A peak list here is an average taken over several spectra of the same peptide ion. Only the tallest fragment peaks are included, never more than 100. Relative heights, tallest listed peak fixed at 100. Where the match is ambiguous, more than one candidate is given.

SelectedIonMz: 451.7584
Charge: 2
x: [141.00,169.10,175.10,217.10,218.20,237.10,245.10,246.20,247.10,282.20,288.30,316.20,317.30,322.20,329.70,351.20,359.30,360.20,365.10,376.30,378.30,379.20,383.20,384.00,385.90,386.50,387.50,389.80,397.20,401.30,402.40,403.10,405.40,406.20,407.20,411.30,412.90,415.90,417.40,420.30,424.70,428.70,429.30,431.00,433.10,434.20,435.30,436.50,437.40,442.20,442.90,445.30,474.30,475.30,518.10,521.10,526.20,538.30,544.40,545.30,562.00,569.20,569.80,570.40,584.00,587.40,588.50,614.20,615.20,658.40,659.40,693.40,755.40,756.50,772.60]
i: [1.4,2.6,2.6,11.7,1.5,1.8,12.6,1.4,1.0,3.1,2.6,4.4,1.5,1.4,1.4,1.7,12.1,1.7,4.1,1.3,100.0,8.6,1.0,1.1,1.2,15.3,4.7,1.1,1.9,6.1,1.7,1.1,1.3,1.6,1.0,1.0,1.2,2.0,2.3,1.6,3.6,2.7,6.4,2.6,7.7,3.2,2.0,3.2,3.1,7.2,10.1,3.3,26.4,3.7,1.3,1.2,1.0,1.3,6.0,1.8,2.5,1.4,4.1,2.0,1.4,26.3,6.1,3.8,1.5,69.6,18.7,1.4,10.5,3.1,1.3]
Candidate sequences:
1. FPALDALR [0.99]
Molecular formula: C42H67N11O11; Monoisotopic mass: 901.5022 Da; Protein match: Ubiquitin homeostasis protein lub1 (lub1, O94289); Location: 536-543; Organism: Schizosaccharomyces pombe
Assigned peaks: 378.30 (y7(2+)), 658.40 (y6), 474.30 (y4), 587.40 (y5), 659.40 (y6 iso1), 245.10 (b2), 359.30 (y3), 217.10 (a2), 755.40 (y7), 442.90 (prec-18(2+)), 429.30 (b4), 401.30 (a4), 588.50 (y5 iso1), 544.40 (b5), 316.20 (b3), 475.30 (y4 iso1), 756.50 (y7 iso1), 175.10 (y1), 545.30 (b5 iso1), 360.20 (y3 iso1)

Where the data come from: The sample under study is from Schizosaccharomyces pombe. Spectra were acquired by CID fragmentation. Fragment masses are of low resolution, good to about 0.5 m/z.